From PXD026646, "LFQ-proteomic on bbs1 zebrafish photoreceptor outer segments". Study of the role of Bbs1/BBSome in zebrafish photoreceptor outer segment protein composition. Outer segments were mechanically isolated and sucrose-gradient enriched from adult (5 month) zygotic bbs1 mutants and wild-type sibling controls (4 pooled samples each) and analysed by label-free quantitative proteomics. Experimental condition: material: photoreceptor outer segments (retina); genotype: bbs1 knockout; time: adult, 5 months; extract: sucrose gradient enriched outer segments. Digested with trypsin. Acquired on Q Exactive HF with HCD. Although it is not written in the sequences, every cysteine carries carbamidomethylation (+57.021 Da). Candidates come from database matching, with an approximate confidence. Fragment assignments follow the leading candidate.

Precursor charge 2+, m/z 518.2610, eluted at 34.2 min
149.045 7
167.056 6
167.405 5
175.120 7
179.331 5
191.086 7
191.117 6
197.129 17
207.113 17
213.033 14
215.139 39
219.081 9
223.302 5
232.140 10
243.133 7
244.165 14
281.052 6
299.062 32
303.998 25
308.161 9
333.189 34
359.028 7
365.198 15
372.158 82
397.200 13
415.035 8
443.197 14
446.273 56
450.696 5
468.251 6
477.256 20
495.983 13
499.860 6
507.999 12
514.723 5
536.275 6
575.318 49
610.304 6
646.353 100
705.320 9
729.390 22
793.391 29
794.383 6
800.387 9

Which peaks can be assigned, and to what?
175.120,y1
191.086,int(M(ox)A-CO)
215.139,a2
219.081,int(M(ox)A)
232.140,y2
243.133,b2
333.189,y3
365.198,y7-CH4SO(2+)
372.158,b3-H2O
397.200,y7(2+)
443.197,b4-H2O
446.273,y4
575.318,y5
646.353,y6
729.390,y7-CH4SO
793.391,y7

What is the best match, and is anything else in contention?
EIM(ox)AELTGR
How sure: almost certain

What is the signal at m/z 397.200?
mz=397.200; ion=y7(2+); description=the last 7 residues (MAELTGR), charge 2+

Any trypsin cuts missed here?
It has none.

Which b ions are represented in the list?
b2.